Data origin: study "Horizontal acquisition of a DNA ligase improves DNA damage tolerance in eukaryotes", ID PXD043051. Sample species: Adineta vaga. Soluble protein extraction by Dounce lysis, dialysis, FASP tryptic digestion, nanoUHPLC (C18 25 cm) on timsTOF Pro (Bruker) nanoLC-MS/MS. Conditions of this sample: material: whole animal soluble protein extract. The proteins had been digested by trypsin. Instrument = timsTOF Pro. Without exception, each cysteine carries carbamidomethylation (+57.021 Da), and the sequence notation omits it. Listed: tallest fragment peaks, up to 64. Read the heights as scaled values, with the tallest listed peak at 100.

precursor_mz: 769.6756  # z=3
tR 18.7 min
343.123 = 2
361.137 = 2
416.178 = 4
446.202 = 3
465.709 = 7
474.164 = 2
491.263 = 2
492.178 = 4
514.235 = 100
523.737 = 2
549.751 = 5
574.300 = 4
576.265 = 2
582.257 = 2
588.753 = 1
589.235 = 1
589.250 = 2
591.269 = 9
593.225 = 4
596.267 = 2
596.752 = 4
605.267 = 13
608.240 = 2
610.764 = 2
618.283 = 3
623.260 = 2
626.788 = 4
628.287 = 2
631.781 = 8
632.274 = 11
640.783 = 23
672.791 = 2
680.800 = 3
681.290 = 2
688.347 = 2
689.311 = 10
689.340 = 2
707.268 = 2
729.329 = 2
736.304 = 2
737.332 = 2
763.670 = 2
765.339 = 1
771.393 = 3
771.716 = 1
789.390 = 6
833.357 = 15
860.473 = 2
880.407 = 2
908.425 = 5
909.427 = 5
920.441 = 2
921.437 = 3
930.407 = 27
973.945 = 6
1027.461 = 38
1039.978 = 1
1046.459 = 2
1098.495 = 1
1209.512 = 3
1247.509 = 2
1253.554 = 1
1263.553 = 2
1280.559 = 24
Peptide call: SGSQ[Deamidated]MTNKPNYAPPPGAAHHDE, probability 0.95
PTMs: deamidation on Q4
Formula: C97H143N29O35S
Calculated mass: 2306.0022 Da
Share of listed intensity explained: 81%
Bonds covered: 11 of 21
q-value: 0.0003
Protein: LIM zinc-binding domain-containing protein (BJG266_LOCUS4070, A0A813PR59)
Position in protein: 93-114
Precursor neutral mass: 2306.005 Da
Residues whose order the peaks leave open: S1-Q4, K8-N10, G16-A17, A18-E22
Labelled peaks:
343.123 = 2 <b4-H2O>
361.137 = 2 <b4>
416.178 = 4 <?>
446.202 = 3 <internal-PNYA>
465.709 = 7 <y9 2+>
474.164 = 2 <b5-H2O>
491.263 = 2 <internal-PPPGAA>
492.178 = 4 <b5>
514.235 = 100 <y10 2+>
523.737 = 2 <b10 2+>
549.751 = 5 <y11 2+>
574.300 = 4 <?>
576.265 = 2 <?>
582.257 = 2 <?>
588.753 = 1 <?>
589.235 = 1 <?>
589.250 = 2 <?>
591.269 = 9 <?>
593.225 = 4 <b6>
596.267 = 2 <?>
596.752 = 4 <b11-NH3 2+>
605.267 = 13 <b11 2+>
608.240 = 2 <y5>
610.764 = 2 <?>
618.283 = 3 <?>
623.260 = 2 <?>
626.788 = 4 <?>
628.287 = 2 <?>
631.781 = 8 <b12-H2O 2+>
632.274 = 11 <b12-NH3 2+>
640.783 = 23 <b12 2+>
672.791 = 2 <?>
680.800 = 3 <b13-NH3 2+>
681.290 = 2 <?>
688.347 = 2 <?>
689.311 = 10 <b13 2+>
689.340 = 2 <?>
707.268 = 2 <b7>
729.329 = 2 <b14-NH3 2+>
736.304 = 2 <y7>
737.332 = 2 <?>
763.670 = 2 <parent-H2O 3+>
765.339 = 1 <?>
771.393 = 3 <?>
771.716 = 1 <?>
789.390 = 6 <?>
833.357 = 15 <y8>
860.473 = 2 <?>
880.407 = 2 <?>
908.425 = 5 <y17 2+>
909.427 = 5 <?>
920.441 = 2 <?>
921.437 = 3 <?>
930.407 = 27 <y9>
973.945 = 6 <y18 2+>
1027.461 = 38 <y10>
1039.978 = 1 <?>
1046.459 = 2 <b10>
1098.495 = 1 <y11>
1209.512 = 3 <b11>
1247.509 = 2 <?>
1253.554 = 1 <?>
1263.553 = 2 <?>
1280.559 = 24 <b12>